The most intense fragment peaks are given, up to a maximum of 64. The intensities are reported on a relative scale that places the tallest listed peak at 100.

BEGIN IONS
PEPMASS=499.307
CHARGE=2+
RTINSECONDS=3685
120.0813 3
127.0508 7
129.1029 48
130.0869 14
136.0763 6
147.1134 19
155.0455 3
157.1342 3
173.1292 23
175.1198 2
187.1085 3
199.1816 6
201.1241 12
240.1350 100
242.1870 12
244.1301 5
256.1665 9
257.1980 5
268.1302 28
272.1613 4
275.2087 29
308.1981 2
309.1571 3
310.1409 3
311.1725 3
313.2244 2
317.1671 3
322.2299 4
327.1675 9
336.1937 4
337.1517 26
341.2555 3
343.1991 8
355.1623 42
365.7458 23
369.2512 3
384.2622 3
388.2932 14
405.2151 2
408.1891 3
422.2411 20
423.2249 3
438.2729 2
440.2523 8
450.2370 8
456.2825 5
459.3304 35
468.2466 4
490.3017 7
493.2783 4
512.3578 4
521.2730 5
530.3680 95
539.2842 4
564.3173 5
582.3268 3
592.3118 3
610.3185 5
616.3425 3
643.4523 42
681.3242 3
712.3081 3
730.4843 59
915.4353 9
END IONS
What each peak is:
147.1134 y1+ +K
275.2087 y2+ +K
388.2932 y3+ +L
459.3304 y4+ +A
530.3680 y5+ +A
643.4523 y6+ +L
322.2299 y6++
730.4843 y7+ +S
365.7458 y7++
155.0455 b2+ +N[-17.0265]G
268.1302 b3+ +L
355.1623 b4+ +S
468.2466 b5+ +L
539.2842 b6+ +A
610.3185 b7+ +A
129.1029 y1-H2O+
130.0869 y1-NH3+
257.1980 y2-H2O+
337.1517 b4-H2O+
450.2370 b5-H2O+
521.2730 b6-H2O+
592.3118 b7-H2O+
127.0508 a2+
240.1350 a3+
327.1675 a4+
440.2523 a5+
582.3268 a7+
490.3017 p-H2O++
173.1292 internal LS-CO
201.1241 internal LS
242.1870 internal LK
256.1665 internal LAA
272.1613 internal SLA
313.2244 internal ALK
343.1991 internal SLAA
369.2512 internal LAAL
384.2622 internal AALK
Ranking:
  N[-17.0265]GLSLAALKK | 70%

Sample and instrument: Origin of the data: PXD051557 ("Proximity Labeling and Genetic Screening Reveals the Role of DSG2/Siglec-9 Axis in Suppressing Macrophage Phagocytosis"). The biological material was derived from Homo sapiens. Conditions of this sample: strain: A375 melanoma cell line; material: cells; extract: streptavidin enrichment of biotinylated proteins. Digestion of the proteins employed trypsin. Data were collected with HCD fragmentation on Q Exactive.